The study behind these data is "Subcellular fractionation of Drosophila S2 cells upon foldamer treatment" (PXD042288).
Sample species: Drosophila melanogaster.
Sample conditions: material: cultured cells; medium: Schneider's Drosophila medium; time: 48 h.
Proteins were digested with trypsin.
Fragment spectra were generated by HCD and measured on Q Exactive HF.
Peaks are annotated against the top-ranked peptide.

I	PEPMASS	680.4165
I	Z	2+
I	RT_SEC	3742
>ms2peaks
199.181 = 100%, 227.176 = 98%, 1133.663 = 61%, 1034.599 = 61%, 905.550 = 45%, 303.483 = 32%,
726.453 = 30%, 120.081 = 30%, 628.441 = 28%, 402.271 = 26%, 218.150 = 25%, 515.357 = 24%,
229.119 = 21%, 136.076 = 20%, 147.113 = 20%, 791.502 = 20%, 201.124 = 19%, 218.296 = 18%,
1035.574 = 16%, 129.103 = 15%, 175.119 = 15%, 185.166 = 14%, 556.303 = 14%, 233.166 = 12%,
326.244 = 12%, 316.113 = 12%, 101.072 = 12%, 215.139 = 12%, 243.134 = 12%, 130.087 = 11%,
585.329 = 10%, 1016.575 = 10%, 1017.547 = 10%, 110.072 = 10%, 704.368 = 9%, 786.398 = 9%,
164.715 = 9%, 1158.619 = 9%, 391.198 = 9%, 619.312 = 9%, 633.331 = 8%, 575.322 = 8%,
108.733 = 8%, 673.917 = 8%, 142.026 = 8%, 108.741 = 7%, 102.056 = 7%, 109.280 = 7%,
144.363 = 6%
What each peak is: [(147.113, "y1"), (218.150, "y2"), (402.271, "y4"), (515.357, "y5"), (628.441, "y6"), (791.502, "y7"), (905.550, "y8"), (1034.599, "y9"), (1133.663, "y10"), (227.176, "b2"), (326.244, "b3"), (129.103, "y1-H2O"), (130.087, "y1-NH3"), (201.124, "y2-NH3"), (1016.575, "y9-H2O"), (199.181, "a2"), (229.119, "VE internal"), (391.198, "NYL internal"), (102.056, "immonium E"), (136.076, "immonium Y")]
Candidate: LLVENYLIAIAK, 99%
PTMs: none | Theoretical neutral mass: 1358.8173 Da | Backbone bonds with an ion: 9 of 11 | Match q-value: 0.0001 | Protein match: IST1 homolog (Ist1, Q9VRY6) | Protein positions: 161-172 | Order taken from the database: A9-I10